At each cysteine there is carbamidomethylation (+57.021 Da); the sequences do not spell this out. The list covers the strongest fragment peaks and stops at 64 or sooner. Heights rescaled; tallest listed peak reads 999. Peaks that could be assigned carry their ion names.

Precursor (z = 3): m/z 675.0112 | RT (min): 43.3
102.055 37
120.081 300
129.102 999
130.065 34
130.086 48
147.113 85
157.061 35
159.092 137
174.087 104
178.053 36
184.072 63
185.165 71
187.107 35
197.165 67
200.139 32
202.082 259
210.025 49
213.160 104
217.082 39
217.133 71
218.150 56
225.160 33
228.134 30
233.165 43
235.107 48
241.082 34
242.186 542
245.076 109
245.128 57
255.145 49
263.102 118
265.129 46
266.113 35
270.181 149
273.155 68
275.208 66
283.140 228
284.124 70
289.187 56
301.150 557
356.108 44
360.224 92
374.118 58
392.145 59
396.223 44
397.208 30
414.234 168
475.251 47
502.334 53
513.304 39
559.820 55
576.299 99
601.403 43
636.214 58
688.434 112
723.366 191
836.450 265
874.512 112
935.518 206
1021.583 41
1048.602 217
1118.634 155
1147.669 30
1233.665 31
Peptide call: no peptide assigned
Precursor neutral mass: 2022.012 Da

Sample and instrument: This one is from Macrostomum lignano. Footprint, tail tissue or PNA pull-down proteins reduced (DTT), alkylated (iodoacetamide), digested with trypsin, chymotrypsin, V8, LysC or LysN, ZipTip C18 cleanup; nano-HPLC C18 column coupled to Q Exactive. The sample: strain: DV1; material: adhesive footprints. Cleaved with trypsin. Fragmentation by HCD; spectra measured on Q Exactive.